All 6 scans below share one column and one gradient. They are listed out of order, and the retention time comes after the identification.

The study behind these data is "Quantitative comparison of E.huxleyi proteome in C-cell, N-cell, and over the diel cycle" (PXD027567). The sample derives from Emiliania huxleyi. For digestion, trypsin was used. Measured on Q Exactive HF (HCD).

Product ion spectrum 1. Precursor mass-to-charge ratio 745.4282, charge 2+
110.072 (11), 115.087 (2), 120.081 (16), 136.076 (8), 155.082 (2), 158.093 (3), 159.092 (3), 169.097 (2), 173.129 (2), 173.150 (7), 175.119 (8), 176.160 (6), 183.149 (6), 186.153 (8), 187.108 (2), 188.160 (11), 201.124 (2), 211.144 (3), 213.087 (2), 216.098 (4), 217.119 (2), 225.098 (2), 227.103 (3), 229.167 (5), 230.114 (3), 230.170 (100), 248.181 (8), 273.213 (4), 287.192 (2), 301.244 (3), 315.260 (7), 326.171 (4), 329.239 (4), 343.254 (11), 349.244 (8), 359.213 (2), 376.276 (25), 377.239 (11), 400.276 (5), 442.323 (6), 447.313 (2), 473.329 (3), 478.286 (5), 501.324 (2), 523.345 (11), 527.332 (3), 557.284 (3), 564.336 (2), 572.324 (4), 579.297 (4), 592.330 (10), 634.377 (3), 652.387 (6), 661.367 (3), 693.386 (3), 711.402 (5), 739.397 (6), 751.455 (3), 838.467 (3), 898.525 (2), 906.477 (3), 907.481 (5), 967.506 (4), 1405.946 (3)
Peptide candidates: {"[TMT6plex]-FTNFVEFK[TMT6plex]": "near certain, 99%"}
Explained peaks:
120.081  immonium F
230.170  cleaved tag
349.244  a1
376.276  y1
377.239  b1
478.286  b2
523.345  y2
564.336  a3
592.330  b3
634.377  y3-H2O
652.387  y3
711.402  a4
739.397  b4
751.455  y4
838.467  b5
898.525  y5
967.506  b6
Eluted at 187.0 min

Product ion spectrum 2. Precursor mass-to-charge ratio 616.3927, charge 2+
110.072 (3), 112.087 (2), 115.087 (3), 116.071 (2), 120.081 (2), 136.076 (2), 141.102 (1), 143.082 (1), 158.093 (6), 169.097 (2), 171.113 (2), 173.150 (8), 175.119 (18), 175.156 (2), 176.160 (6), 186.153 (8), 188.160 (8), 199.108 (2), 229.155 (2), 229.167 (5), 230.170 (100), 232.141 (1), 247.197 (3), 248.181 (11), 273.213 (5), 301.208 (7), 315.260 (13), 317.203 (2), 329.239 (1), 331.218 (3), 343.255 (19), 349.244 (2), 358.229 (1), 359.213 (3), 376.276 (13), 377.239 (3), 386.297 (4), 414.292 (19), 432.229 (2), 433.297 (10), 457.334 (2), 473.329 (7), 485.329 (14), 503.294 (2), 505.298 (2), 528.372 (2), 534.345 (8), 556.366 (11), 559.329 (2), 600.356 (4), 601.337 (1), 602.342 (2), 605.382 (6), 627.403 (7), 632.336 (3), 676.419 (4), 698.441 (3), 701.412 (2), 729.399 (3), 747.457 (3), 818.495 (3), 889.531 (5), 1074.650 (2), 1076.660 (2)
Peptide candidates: {"[TMT6plex]-LAAAAATGK[TMT6plex]": "near certain, 99%"}
Explained peaks:
230.170  cleaved tag
315.260  a1
343.255  b1
376.276  y1
386.297  a2
414.292  b2
433.297  y2
457.334  a3
485.329  b3
528.372  a4
534.345  y3
556.366  b4
605.382  y4
627.403  b5
676.419  y5
698.441  b6
747.457  y6
818.495  y7
889.531  y8
Eluted at 64.3 min

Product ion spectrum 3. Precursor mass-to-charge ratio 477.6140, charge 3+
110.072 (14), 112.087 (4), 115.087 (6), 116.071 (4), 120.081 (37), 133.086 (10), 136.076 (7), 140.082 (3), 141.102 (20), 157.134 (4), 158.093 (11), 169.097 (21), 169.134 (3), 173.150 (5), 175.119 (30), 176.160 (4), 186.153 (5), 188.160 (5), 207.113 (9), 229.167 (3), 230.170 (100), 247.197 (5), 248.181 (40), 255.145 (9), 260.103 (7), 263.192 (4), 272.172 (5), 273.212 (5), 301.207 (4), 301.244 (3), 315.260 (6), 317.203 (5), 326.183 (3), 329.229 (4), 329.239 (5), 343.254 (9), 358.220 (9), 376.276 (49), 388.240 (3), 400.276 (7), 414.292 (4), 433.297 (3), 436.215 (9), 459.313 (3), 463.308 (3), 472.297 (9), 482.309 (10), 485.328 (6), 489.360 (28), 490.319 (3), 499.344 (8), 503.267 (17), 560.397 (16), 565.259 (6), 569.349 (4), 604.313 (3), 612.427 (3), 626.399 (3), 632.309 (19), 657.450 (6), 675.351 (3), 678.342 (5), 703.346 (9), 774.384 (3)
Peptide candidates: {"[TMT6plex]-SADEAAPAIK[TMT6plex]": "near certain, 99%"}
Explained peaks:
230.170  cleaved tag
317.203  b1
329.229  y4++
376.276  y1
388.240  b2
489.360  y2
503.267  b3
560.397  y3
604.313  a4
632.309  b4
657.450  y4
675.351  a5
703.346  b5
774.384  b6
Eluted at 63.7 min

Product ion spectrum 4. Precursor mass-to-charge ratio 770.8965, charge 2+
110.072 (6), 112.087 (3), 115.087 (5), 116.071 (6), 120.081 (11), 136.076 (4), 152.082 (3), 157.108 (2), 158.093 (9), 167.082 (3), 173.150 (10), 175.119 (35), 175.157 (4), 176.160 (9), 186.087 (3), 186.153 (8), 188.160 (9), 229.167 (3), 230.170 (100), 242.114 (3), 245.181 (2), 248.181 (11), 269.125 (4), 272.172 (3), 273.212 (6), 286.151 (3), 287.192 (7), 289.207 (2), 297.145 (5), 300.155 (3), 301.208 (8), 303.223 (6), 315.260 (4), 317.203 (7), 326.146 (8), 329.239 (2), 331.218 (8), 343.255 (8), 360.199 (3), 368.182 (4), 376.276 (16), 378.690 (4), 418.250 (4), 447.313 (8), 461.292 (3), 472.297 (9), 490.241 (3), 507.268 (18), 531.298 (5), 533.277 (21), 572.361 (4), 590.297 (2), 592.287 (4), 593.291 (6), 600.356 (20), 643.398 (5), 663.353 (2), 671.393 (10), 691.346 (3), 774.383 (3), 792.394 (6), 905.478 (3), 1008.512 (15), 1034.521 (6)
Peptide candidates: {"[TMT6plex]-TSDGTTLEFGQR": "near certain, 99%"}
Explained peaks:
112.087  immonium R-NH3
120.081  immonium F
157.108  y1-H2O
158.093  y1-NH3
175.119  y1
230.170  cleaved tag
286.151  y2-NH3
303.223  a1
331.218  b1
360.199  y3
418.250  b2
490.241  y4-NH3
507.268  y4
533.277  b3
590.297  b4
663.353  a5
691.346  b5
774.383  b6-H2O
792.394  b6
905.478  b7
1008.512  y9
1034.521  b8
Eluted at 74.4 min

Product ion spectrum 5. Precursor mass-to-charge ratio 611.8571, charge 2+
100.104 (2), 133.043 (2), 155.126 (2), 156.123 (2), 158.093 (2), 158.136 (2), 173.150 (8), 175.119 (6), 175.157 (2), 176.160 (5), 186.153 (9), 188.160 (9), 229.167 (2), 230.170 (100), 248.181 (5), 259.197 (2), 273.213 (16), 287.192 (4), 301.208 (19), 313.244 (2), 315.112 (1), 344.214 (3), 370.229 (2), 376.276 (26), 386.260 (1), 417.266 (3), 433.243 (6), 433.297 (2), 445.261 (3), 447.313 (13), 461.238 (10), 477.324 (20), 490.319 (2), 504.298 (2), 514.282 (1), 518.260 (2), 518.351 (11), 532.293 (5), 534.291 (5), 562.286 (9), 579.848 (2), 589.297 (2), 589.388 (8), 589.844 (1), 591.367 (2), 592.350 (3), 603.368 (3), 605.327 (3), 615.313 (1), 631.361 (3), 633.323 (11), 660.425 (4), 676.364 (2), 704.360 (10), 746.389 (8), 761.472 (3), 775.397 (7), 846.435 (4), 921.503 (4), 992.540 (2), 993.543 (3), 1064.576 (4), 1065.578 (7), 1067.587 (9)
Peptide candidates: {"[TMT6plex]-GGTSVDTK[TMT6plex]": "very likely, 95%"}
Explained peaks:
230.170  cleaved tag
259.197  a1
287.192  b1
344.214  b2
376.276  y1
417.266  a3
445.261  b3
477.324  y2
504.298  a4
514.282  b4-H2O
532.293  b4
592.350  y3
603.368  a5
631.361  b5
746.389  b6
Likely interfering peptide: [TMT6plex]-AC[Carbamidomethyl]TAAAAK[TMT6plex], 2+, precursor 611.36. Ions: y2 447.313, b2 461.238, y3 518.351, b3 562.286, y4 589.388, b4 633.323, y5 660.425, b5 704.360, y6 761.472, b6 775.397, b7 846.435, y7 921.503
Eluted at 24.9 min

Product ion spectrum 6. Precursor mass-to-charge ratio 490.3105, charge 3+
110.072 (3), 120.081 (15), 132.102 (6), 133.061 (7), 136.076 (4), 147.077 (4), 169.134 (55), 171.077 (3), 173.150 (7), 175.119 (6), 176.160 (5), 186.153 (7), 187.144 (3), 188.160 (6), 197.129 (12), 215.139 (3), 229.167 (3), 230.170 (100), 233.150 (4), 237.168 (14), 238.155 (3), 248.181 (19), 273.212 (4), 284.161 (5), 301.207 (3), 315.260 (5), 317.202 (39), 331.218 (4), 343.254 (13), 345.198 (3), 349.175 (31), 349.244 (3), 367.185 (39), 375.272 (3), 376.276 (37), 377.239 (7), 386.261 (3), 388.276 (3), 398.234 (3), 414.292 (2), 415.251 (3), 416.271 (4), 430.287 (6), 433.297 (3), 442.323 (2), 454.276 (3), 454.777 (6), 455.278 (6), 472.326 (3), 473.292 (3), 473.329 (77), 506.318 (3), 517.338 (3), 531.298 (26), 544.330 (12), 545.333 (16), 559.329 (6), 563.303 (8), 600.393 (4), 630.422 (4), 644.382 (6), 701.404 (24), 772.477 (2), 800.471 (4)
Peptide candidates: {"[TMT6plex]-SVDLGVPVPK[TMT6plex]": "near certain, 99%"}
Explained peaks:
230.170  cleaved tag
237.168  y2++
317.202  b1
376.276  y1
388.276  a2
416.271  b2
473.329  y2
531.298  b3
644.382  b4
701.404  b5
772.477  a6
800.471  b6
Eluted at 153.5 min